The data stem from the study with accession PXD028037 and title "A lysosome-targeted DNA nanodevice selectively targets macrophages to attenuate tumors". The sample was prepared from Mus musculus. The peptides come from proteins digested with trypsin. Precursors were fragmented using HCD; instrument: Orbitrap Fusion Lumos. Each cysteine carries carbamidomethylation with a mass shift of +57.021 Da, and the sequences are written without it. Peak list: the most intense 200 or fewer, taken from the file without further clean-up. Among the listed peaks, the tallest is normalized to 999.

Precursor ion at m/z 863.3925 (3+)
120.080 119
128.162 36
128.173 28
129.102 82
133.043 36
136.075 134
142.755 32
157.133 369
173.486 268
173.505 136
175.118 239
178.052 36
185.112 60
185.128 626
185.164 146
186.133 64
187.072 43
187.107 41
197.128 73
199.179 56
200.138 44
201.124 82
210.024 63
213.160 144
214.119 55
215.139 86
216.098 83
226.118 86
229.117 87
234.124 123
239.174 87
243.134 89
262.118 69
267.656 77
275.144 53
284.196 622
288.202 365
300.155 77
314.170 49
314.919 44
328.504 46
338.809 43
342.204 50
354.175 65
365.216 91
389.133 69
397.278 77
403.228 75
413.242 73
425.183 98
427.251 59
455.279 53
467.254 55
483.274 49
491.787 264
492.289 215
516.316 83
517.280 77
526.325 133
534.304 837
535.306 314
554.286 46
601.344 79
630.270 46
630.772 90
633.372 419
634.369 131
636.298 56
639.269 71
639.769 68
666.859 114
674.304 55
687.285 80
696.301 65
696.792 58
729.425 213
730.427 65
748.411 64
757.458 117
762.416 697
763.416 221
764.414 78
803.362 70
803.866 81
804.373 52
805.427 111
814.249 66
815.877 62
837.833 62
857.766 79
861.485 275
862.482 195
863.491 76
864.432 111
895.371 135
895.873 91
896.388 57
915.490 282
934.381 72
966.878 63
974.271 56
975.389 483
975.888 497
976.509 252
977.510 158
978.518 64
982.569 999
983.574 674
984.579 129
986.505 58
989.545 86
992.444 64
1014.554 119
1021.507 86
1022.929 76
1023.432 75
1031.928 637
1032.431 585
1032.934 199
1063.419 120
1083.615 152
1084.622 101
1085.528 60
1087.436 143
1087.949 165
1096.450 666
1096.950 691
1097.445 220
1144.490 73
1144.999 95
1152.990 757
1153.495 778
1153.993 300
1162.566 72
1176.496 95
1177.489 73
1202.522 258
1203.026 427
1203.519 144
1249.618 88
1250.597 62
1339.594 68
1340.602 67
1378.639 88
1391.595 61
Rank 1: ALVLELCCNDESGEDVEVPYVR with a sodium ion in place of a proton (+21.982 Da) (unlocalised)
Confidence: 0.90
Measured neutral mass: 2587.156 Da
Fragment matches: 175.12: y(1); 534.30: y(4); 267.66: y(4)++; 633.37: y(5); 762.42: y(6); 861.49: y(7); 976.51: y(8); 1162.57: y(10); 1249.62: y(11); 1378.64: y(12); 895.37: y(15)++; 975.39: y(16)++; 1031.93: y(17)++; 1096.45: y(18)++; 1152.99: y(19)++; 1202.52: y(20)++; 185.13: b(2); 284.20: b(3); 397.28: b(4); 526.33: b(5); 517.28: y(4)-NH3; 966.88: y(16)-NH3++; 1022.93: y(17)-H2O++; 1087.44: y(18)-H2O++; 1144.49: y(19)-NH3++; 157.13: a(2); 185.16: internal LV-CO; 187.07: internal GE; 197.13: internal VP; 201.12: internal VE-CO; 213.16: internal LV; 215.14: internal LE-CO; 229.12: internal VE; 243.13: internal LE; 342.20: internal VLE; 389.13: internal SGED; 133.04: C(cam) immonium; 136.08: Y immonium; 186.13: b(2) iso1; 535.31: y(4) iso1; 763.42: y(6) iso1; 764.41: y(6) iso2; 862.48: y(7) iso1; 863.49: y(7) iso2; 895.87: y(15)++ iso1; 975.89: y(16)++ iso1; 977.51: y(8) iso1; 978.52: y(8) iso2; 1023.43: y(17)-H2O++ iso1; 1032.43: y(17)++ iso1; 1032.93: y(17)++ iso2; 1096.95: y(18)++ iso1; 1097.45: y(18)++ iso2; 1145.00: y(19)-NH3++ iso1; 1153.50: y(19)++ iso1; 1153.99: y(19)++ iso2; 1203.03: y(20)++ iso1; 1203.52: y(20)++ iso2